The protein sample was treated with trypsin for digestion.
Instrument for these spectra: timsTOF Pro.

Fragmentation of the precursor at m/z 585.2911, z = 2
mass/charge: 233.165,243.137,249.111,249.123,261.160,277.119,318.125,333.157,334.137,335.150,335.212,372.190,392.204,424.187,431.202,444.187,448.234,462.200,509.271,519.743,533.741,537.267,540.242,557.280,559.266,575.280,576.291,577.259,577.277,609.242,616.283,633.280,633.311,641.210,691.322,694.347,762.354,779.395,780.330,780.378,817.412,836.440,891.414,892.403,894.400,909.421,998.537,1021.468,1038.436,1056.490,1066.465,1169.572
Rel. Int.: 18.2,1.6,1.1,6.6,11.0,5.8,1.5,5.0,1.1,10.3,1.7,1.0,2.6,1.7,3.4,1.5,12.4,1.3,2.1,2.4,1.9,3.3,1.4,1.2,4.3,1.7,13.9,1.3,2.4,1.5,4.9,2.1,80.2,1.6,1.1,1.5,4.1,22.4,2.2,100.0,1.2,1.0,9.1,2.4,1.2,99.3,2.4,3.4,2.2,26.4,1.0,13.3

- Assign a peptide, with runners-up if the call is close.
  LFEFGQLC[Carbamidomethyl]R
Confidence: 99%

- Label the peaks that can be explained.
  {"233.165": "a2+", "249.123": "internal-FE-CO", "261.160": "b2+", "277.119": "internal-FE", "318.125": "y2-NH3+", "333.157": "internal-FGQ", "334.137": "internal-EFG", "335.150": "y2+", "372.190": "b3-H2O+", "424.187": "internal-FEF", "431.202": "y3-NH3+", "448.234": "y3+", "462.200": "internal-EFGQ", "509.271": "a4+", "519.743": "y8-H2O++", "537.267": "b4+", "559.266": "y4-NH3+", "576.291": "y4+", "616.283": "y5-NH3+", "633.311": "y5+", "780.378": "y6+", "817.412": "b7-H2O+", "891.414": "y7-H2O+", "892.403": "y7-NH3+", "909.421": "y7+", "1056.490": "y8+", "1169.572": "precursor+"}

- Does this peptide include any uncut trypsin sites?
  No, none.